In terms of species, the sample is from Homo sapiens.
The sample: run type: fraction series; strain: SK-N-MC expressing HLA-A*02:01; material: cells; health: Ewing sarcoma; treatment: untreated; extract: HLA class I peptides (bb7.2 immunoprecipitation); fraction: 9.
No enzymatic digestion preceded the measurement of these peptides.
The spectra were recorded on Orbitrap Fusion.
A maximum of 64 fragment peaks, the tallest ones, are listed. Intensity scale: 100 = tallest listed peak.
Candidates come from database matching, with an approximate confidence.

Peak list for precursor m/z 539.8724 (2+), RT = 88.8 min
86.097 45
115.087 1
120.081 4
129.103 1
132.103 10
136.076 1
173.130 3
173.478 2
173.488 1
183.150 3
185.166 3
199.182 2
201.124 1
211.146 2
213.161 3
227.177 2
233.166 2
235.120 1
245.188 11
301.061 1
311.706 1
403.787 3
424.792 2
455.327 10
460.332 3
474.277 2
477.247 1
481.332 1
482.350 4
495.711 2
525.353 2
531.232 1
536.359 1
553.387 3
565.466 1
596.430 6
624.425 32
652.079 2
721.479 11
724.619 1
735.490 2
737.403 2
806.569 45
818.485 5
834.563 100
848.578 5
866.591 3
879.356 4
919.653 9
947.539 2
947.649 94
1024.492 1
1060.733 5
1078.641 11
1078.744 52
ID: VLLRAAPLLL (confident, 99%)
Mods: none | Monoisotopic mass: 1077.7274 Da | Precursor mass error: +2.6 ppm | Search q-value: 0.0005 | Organism: Homo sapiens | Order taken from the database: V1-L2, L3-R4
Peak annotations:
132.103 y(1)+
245.188 y(2)+
455.327 y(4)+
866.591 y(8)+
213.161 b(2)+
482.350 b(4)+
553.387 b(5)+
624.425 b(6)+
721.479 b(7)+
834.563 b(8)+
947.649 b(9)+
227.177 y(2)-H2O+
536.359 b(5)-NH3+
185.166 a(2)+
596.430 a(6)+
806.569 a(8)+
919.653 a(9)+
1078.744 precursor+
183.150 internal-PL-CO
211.146 internal-PL
86.097 imm. L/I